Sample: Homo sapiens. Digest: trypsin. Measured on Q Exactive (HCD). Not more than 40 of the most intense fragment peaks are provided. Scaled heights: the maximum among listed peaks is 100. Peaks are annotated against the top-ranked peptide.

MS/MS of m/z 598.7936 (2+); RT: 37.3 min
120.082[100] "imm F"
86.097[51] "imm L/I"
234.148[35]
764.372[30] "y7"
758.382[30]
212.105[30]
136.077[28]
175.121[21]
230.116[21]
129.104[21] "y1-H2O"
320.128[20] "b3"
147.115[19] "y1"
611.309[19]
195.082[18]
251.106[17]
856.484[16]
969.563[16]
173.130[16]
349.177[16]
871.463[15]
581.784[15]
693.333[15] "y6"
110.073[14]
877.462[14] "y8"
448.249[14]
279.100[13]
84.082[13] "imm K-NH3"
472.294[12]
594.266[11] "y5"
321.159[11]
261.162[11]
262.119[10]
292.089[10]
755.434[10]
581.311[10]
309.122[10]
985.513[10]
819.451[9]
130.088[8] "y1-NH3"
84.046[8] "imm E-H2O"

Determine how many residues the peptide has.
It has 11 residues.

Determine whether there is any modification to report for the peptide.
Yep: carbamidomethylation on C7.

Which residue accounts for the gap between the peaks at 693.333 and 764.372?
The difference is 71.039, which corresponds to alanine (A), residue mass 71.037.

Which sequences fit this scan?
{"DGFLAVC(cam)SEAK": "very strong, 99%"}

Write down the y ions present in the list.
y1, y5, y6, y7 and y8.

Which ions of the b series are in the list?
b3.